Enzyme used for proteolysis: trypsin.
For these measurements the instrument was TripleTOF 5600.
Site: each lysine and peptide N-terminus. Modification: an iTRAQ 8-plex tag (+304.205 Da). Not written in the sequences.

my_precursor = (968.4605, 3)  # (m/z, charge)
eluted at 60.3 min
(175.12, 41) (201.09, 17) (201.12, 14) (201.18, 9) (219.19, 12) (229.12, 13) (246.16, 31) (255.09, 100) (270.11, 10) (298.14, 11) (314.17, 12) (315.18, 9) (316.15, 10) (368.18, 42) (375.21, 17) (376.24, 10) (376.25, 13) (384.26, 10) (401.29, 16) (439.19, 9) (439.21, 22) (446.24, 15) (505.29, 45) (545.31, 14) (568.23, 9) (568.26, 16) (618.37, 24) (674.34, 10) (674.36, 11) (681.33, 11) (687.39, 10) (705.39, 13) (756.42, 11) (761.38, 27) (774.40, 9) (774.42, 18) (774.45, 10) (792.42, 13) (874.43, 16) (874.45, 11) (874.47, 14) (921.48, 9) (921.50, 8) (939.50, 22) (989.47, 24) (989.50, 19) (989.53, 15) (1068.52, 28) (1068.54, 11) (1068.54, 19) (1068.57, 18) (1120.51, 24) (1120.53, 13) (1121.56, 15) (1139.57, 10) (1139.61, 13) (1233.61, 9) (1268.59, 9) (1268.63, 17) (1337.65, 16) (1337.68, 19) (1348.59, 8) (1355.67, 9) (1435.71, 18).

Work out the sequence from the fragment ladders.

The precursor sits at m/z 968.4605 with charge 3+, so the neutral mass is 2902.360 Da.

y series (read from the C-terminus; start 19.018, water plus a proton):
y2 246.16: +227.14 = perhaps A + R, or L/I + N, or Q + V (order unknown)
y4 446.24: +200.08 = perhaps A + E, or C + P (order unknown)
y5 545.31: +99.07 = V
y6 674.34: +129.03 = E
y7 761.38: +87.04 = S
y8 874.45: +113.07 = L/I
y10 1120.53: +246.08 = perhaps D + M (order unknown)
y11 1233.61: +113.08 = L/I
Final y -> MH+: 1669.76 = a stretch of undetermined residues

b series, reading in from the N-terminus, initial value a proton (1.007):
b1 376.25: +375.24 = A with the terminal +304.21
b2 505.29: +129.04 = E
b3 618.37: +113.08 = L/I
b4 705.39: +87.02 = S
b5 792.42: +87.03 = S
b6 939.50: +147.08 = F
b7 1068.54: +129.04 = E
b8 1139.57: +71.03 = A
b9 1268.63: +129.06 = E
b10 1355.67: +87.04 = S

b 1355.67 plus y 1233.61 differs from the neutral mass plus two protons by 315.09 = a stretch of undetermined residues

So far the sequence reads AELSSFEAES[gap 315.09]L[gap 246.08]LSEV[gap 200.08][gap 227.14], with masses in place of the unread parts. Each L may be isoleucine.

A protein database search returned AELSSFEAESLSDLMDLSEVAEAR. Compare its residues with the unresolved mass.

315.09: LSD, 315.143 by calculation
246.08: MD, 246.067 by calculation
200.08: AE, 200.080 by calculation
227.14: AR, 227.138 by calculation
The whole peptide comes to 2902.406 Da, against 2902.360 measured.

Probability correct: 0.99
Ion assignments:
y_2 246.16
y_4 446.24
y_5 545.31
y_6 674.34
y_7 761.38
y_8 874.45
y_9 989.50
y_10 1120.53
y_11 1233.61
b_1 376.25
b_2 505.29
b_3 618.37
b_4 705.39
b_5 792.42
b_6 939.50
b_7 1068.54
b_8 1139.57
b_9 1268.63
b_10 1355.67
b_4-H2O 687.39
b_5-H2O 774.42
b_6-H2O 921.50
b_8-H2O 1121.56
b_10-H2O 1337.65